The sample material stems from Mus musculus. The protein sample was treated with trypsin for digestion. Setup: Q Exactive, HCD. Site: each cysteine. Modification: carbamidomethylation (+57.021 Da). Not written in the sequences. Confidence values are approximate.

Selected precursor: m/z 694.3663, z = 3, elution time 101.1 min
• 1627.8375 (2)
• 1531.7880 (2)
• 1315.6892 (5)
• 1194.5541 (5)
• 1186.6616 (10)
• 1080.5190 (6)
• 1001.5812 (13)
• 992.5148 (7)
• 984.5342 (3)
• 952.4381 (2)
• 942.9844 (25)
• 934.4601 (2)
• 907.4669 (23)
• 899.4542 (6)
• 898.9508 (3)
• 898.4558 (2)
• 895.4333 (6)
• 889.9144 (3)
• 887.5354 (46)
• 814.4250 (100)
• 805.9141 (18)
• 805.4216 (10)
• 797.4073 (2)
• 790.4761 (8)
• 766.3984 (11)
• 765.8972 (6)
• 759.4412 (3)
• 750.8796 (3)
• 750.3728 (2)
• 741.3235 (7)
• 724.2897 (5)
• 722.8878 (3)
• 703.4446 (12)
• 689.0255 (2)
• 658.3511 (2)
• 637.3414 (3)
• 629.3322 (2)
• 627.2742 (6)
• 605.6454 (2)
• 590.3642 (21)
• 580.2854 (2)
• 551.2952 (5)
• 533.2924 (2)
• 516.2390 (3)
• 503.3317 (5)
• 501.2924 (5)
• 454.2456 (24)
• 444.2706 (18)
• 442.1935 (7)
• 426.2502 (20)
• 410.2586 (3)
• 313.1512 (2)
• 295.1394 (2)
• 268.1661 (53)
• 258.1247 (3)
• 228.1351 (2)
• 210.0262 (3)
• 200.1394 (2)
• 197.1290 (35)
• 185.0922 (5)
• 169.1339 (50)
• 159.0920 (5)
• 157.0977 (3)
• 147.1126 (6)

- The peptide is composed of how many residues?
  19 amino acid residues.

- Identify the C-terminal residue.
  That is lysine (K).

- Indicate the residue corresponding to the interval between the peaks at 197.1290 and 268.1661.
  Measured gap 71.0371 versus residue mass 71.0371: a match to alanine (A).

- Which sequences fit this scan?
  {"PVAWPSQEGQNPSLSSIRK": 0.99}

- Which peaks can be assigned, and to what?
  814.4250: y15++ | 268.1661: b3 | 169.1339: a2 | 887.5354: y8 | 197.1290: b2 | 942.9844: y17++ | 454.2456: b4 | 907.4669: y16++ | 590.3642: y5 | 426.2502: a4 | 444.2706: y8++ | 805.9141: y15-NH3++ | 1001.5812: y9 | 703.4446: y6 | 766.3984: b7 | 805.4216: y15-H2O++ | 1186.6616: y11 | 790.4761: y7 | 442.1935: int. PSQE | 992.5148: y18++ | 627.2742: int. PSQEGQ | 1080.5190: b10 | 895.4333: b8 | 765.8972: y14++ | 899.4542: y16-NH3++ isotope | 147.1126: y1 | 1315.6892: y12 | 185.0922: int. PS | 159.0920: imm(W) | 503.3317: y4 | 501.2924: y9++ | 1194.5541: b11 | 551.2952: b5 | 157.0977: int. PS-CO | 258.1247: int. AW | 984.5342: y9-NH3 | 898.9508: y16-NH3++ | 533.2924: b5-H2O | 295.1394: int. PSQ-H2O | 200.1394: y3-NH3++ | 952.4381: b9 | 658.3511: y12++ | 934.4601: b9-H2O | 1627.8375: y15 | 313.1512: int. PSQ | 898.4558: y16-H2O++

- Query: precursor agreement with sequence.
  Referenced to the computed m/z of 694.3640, the error is +3.3 ppm.

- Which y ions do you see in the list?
  y1, y4, y5, y6, y7, y8, y9, y11, y12, y14, y15, y16, y17 and y18.

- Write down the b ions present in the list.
  b2, b3, b4, b5, b7, b8, b9, b10 and b11.

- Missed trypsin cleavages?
  1 missed: after R18.